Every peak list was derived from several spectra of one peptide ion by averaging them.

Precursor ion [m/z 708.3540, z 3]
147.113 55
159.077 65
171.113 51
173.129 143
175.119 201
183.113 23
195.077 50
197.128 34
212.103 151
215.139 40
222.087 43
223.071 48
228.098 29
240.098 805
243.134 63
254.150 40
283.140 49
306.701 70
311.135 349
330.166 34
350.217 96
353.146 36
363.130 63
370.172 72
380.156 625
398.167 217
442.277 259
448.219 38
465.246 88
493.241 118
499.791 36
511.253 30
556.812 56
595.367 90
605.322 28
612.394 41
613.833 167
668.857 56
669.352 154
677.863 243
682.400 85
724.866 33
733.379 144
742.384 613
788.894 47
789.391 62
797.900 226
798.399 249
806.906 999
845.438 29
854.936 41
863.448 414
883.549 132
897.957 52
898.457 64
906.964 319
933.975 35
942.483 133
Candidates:
1) Q(pyro)QASLEEQNNDALSPAIRR 99%
Share of listed intensity explained: 90%
Source protein: Dihydrolipoyllysine-residue succinyltransferase component of 2-oxoglutarate dehydrogenase complex (sucB, P0AFG6)
Fragment ions:
147.113 55 ?
159.077 65 int(AS)
171.113 51 ?
173.129 143 ?
175.119 201 y1
183.113 23 ?
195.077 50 ?
197.128 34 ?
212.103 151 a2
215.139 40 int(LE-28)
222.087 43 b2-18
223.071 48 b2-17
228.098 29 ?
240.098 805 b2
243.134 63 int(LE)
254.150 40 ?
283.140 49 a3
306.701 70 y5(2+)
311.135 349 b3
330.166 34 int(SLE)
350.217 96 y6(2+)
353.146 36 ?
363.130 63 ?
370.172 72 a4
380.156 625 b4-18
398.167 217 b4
442.277 259 y8(2+)
448.219 38 ?
465.246 88 ?
493.241 118 b5-18
499.791 36 y9(2+)
511.253 30 b5
556.812 56 y10(2+)
595.367 90 y5-17
605.322 28 y11-17(2+)
612.394 41 y5
613.833 167 y11(2+)
668.857 56 y12-18(2+)
669.352 154 y12-17(2+)
677.863 243 y12(2+)
682.400 85 y6-17
724.866 33 ?
733.379 144 y13-18(2+)
742.384 613 y13(2+)
788.894 47 ?
789.391 62 ?
797.900 226 y14-18(2+)
798.399 249 y14-17(2+)
806.906 999 y14(2+)
845.438 29 ?
854.936 41 y15-17(2+)
863.448 414 y15(2+)
883.549 132 y8
897.957 52 y16-18(2+)
898.457 64 y16-17(2+)
906.964 319 y16(2+)
933.975 35 y17-17(2+)
942.483 133 y17(2+)

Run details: The sample was sourced from Escherichia coli. Note that fragmentation was by HCD.